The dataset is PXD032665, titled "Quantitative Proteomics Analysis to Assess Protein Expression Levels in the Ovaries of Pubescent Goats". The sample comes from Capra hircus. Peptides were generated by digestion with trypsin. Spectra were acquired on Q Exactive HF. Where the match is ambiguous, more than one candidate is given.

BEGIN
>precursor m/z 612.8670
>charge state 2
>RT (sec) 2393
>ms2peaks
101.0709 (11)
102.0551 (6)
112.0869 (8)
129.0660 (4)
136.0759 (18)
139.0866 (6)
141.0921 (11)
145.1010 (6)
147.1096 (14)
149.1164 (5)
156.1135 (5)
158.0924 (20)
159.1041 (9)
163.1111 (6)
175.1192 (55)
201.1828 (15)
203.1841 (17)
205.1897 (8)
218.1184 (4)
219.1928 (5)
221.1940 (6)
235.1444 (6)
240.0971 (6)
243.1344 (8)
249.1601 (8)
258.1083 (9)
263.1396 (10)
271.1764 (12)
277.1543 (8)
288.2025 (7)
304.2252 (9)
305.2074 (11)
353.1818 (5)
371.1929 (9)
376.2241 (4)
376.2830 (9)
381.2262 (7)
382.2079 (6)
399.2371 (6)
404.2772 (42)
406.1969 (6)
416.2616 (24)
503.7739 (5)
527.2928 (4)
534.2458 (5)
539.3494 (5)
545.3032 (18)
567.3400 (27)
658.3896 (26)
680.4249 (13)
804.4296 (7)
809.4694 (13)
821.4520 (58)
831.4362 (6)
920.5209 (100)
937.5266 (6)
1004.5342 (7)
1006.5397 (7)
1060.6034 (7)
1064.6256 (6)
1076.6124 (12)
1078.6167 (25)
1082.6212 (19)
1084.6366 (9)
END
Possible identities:
1. [+304.2054]-VYLEQLR (confidence 90%)
2. [+304.2054]-VYLEQIR (confidence 10%)
These differ only by I and L, which have the same mass.
Mods: an iTRAQ 8-plex tag on the N-terminus
Explained intensity: 54%
Bond coverage: 6 of 6
Neutral mass: 1223.719 Da
Ion assignments under the best match:
* 101.0709 = imm Q
* 102.0551 = imm E
* 112.0869 = imm R-NH3
* 136.0759 = imm Y
* 158.0924 = y1-NH3
* 175.1192 = y1
* 240.0971 = int. EQ-H2O
* 243.1344 = int. LE
* 249.1601 = int. YL-CO
* 258.1083 = int. EQ
* 271.1764 = y2-NH3
* 277.1543 = int. YL
* 288.2025 = y2
* 353.1818 = int. LEQ-H2O
* 371.1929 = int. LEQ
* 376.2830 = a1
* 399.2371 = y3-NH3
* 404.2772 = b1
* 406.1969 = int. YLE
* 416.2616 = y3
* 527.2928 = y4-H2O
* 539.3494 = a2
* 545.3032 = y4
* 567.3400 = b2
* 658.3896 = y5
* 680.4249 = b3
* 804.4296 = y6-NH3
* 809.4694 = b4
* 821.4520 = y6
* 937.5266 = b5